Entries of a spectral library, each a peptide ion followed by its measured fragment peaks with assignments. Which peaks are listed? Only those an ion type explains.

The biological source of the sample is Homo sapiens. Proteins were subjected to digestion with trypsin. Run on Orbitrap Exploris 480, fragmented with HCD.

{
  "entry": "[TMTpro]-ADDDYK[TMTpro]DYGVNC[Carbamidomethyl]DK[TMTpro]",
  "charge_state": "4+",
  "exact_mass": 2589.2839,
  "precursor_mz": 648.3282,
  "m_z": [136.076, 251.103, 279.098, 305.214, 363.692, 376.251, 451.320, 491.277, 548.338, 566.346, 606.306, 658.852, 707.360, 711.402, 716.365, 721.332, 726.377, 797.893, 823.394, 826.408, 840.418],
  "relInt": [100, 10, 4, 35, 5, 9, 69, 8, 15, 29, 13, 10, 5, 6, 41, 45, 13, 6, 7, 18, 11],
  "ion": ["imm Y", "int DY-CO", "int DY", "tag ion", "y3++", "b1", "y1", "b2", "y2-H2O", "y2", "b3", "b6++", "b7-H2O++", "int DYK[TMTpro]", "b7++", "b4", "y3", "b8++", "y4-NH3", "b9++", "y4"]
}
Conf.: 0.99

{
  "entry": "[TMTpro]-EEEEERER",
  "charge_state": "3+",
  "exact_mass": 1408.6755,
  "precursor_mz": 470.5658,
  "m_z": [112.087, 158.092, 175.119, 230.635, 286.151, 295.156, 304.162, 305.214, 359.677, 406.262, 415.193, 424.198, 434.257, 443.237, 488.720, 563.301, 572.278, 692.339, 701.320, 830.365, 959.406],
  "relInt": [36, 21, 100, 20, 16, 26, 12, 17, 18, 9, 11, 16, 22, 11, 17, 19, 17, 9, 13, 13, 17],
  "ion": ["imm R-NH3", "y1-NH3", "y1", "y3++", "y2-H2O", "y4++", "y2", "tag ion", "y5++", "a1", "y6-H2O++", "y6++", "b1", "y3-NH3", "y7++", "b2", "y4-NH3", "b3", "y5-NH3", "y6-NH3", "y7-NH3"]
}
Conf.: 0.99

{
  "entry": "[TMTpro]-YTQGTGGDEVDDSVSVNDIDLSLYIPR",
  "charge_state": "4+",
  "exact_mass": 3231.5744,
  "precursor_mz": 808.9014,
  "m_z": [136.076, 159.076, 159.113, 175.119, 183.112, 187.108, 201.123, 229.118, 230.077, 231.061, 245.077, 255.145, 272.172, 300.082, 305.214, 318.093, 343.160, 344.145, 385.255, 416.177, 458.188, 468.278, 548.319, 551.314, 569.325, 661.403, 679.372, 697.384, 748.435, 754.405, 855.452, 861.518, 912.475, 969.497, 976.545, 1084.522, 1089.629, 1204.655, 1213.566, 1318.699, 1504.802],
  "relInt": [49, 12, 29, 39, 13, 26, 29, 14, 39, 14, 29, 38, 100, 21, 30, 16, 12, 13, 36, 13, 17, 65, 56, 23, 52, 41, 12, 80, 75, 48, 40, 55, 17, 20, 79, 27, 29, 24, 28, 41, 27],
  "ion": ["imm Y", "int GT", "int SV-CO", "y1", "int LS-H2O", "int SV", "int LS", "int EV", "int ND", "int DD", "int DE", "y2-NH3", "y2", "int DDS-H2O", "tag ion", "int DDS", "int NDI", "int DEV", "y3", "int SVND", "int NDID", "b1", "y4", "b2-H2O", "b2", "y5", "b3-H2O", "b3", "y6", "b4", "b5", "y7", "b6", "b7", "y8", "b8", "y9", "y10", "b9", "y11", "y13"]
}
Conf.: 0.99

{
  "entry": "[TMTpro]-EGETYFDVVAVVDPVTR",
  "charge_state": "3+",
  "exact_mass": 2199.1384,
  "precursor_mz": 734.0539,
  "m_z": [120.081, 136.076, 143.118, 169.133, 171.113, 171.149, 175.119, 187.108, 197.128, 199.144, 215.102, 237.123, 259.140, 263.103, 265.118, 270.181, 276.166, 298.176, 314.171, 426.166, 434.257, 455.261, 472.288, 491.279, 527.213, 587.315, 592.326, 620.321, 686.383, 693.374, 703.358, 721.368, 785.451, 856.437, 856.490, 866.422, 884.432, 955.557, 1031.498, 1146.527, 1169.653, 1245.596],
  "relInt": [42, 59, 4, 4, 5, 3, 12, 4, 3, 2, 3, 3, 6, 10, 2, 3, 2, 2, 2, 8, 8, 9, 100, 6, 2, 8, 3, 20, 13, 3, 20, 46, 16, 3, 27, 6, 31, 14, 4, 39, 3, 4],
  "ion": ["imm F", "imm Y", "int VA-CO", "int PV-CO", "int VA", "int VV-CO", "y1", "int DV-CO", "int PV", "int VV", "int DV", "int TY-CO", "y2-NH3", "int FD", "int TY", "int VVA", "y2", "int PVT", "int DVV", "int YFD", "b1", "y4-NH3", "y4", "b2", "int TYFD", "y5", "a3", "b3", "y6", "a4", "b4-H2O", "b4", "y7", "a5", "y8", "b5-H2O", "b5", "y9", "b6", "b7", "y11", "b8"]
}
Conf.: 0.99

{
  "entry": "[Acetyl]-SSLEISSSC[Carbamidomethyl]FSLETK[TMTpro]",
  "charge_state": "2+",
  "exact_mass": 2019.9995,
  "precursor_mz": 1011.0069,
  "m_z": [120.081, 173.128, 199.071, 201.123, 215.139, 217.082, 243.134, 248.069, 280.111, 302.171, 305.214, 308.106, 312.155, 330.166, 377.127, 395.139, 441.198, 451.319, 459.208, 552.367, 554.281, 572.292, 641.314, 659.324, 663.399, 681.409, 728.346, 794.494, 863.517, 881.525, 1028.593, 1188.624, 1275.655, 1362.689, 1449.718, 1450.725],
  "relInt": [5, 10, 16, 17, 5, 8, 18, 4, 2, 26, 10, 2, 54, 100, 3, 3, 11, 38, 79, 43, 2, 16, 4, 6, 8, 29, 2, 13, 3, 19, 8, 5, 4, 4, 3, 5],
  "ion": ["imm F", "int SL-CO", "b2-H2O", "int SL", "int LE-CO", "b2", "int LE", "int SC[Carbamidomethyl]", "int C[Carbamidomethyl]F-CO", "a3", "tag ion", "int C[Carbamidomethyl]F", "b3-H2O", "b3", "int SC[Carbamidomethyl]F-H2O", "int SC[Carbamidomethyl]F", "b4-H2O", "y1", "b4", "y2", "b5-H2O", "b5", "b6-H2O", "b6", "y3-H2O", "y3", "b7-H2O", "y4", "y5-H2O", "y5", "y6", "y7", "y8", "y9", "y10", "y10 iso1"]
}
Conf.: 0.99